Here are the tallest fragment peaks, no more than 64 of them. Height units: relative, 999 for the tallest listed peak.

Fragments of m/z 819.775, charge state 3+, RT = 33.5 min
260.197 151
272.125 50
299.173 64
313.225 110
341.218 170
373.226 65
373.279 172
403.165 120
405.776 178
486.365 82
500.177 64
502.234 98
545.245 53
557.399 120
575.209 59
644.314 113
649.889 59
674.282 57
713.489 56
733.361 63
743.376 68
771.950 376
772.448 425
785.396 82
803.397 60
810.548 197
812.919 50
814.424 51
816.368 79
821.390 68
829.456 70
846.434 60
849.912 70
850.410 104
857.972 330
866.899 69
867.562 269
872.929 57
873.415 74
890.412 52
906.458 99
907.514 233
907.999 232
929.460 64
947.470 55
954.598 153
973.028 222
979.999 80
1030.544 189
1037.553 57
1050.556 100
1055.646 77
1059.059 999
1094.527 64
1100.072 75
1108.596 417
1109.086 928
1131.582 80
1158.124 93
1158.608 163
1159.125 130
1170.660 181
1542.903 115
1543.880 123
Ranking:
- AAVVGDMVGDPFKDTSGPGVAILIK [0.99]
Mods: none | Chemical formula: C110H181N27O34S | Calculated mass: 2456.2985 Da | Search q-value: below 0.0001 | Species: Myxococcus xanthus | Measured neutral mass: 2456.303 Da | Order not shown by the fragments: P11-F12, G19-V20, I24-K25
Fragment annotation: {"y2": 260.197, "y3": 373.279, "y4": 486.365, "y5": 557.399, "y7": 713.489, "y8": 810.548, "y8^2+": 405.776, "y9": 867.562, "y10": 954.598, "y11": 1055.646, "y12": 1170.660, "y13^2+": 649.889, "y15": 1542.903, "y15^2+": 771.950, "y16^2+": 829.456, "y17^2+": 857.972, "y18^2+": 907.514, "y19^2+": 973.028, "y20^2+": 1030.544, "y21^2+": 1059.059, "y22^2+": 1108.596, "y23^2+": 1158.124, "b4": 341.218, "b7": 644.314, "b8": 743.376, "b18^2+": 872.929, "y21-17^2+": 1050.556, "y22-17^2+": 1100.072, "a4": 313.225, "int(VGD)": 272.125, "int(PFK)": 373.226, "int(VGDM)": 403.165, "y15^2+ isotope": 772.448}

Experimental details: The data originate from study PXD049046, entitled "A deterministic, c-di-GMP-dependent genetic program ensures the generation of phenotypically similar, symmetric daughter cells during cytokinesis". Biological source: Myxococcus xanthus. Recorded for this sample: material: cells; treatment: biotin 100 µM and cephalexin 35 µg/ml; time: 4 h; medium: 1% CTT liquid medium; extract: streptavidin enrichment of biotinylated proteins, on-bead tryptic digest. The peptides come from proteins digested with trypsin. MS/MS on Orbitrap Exploris 480, fragmentation by HCD.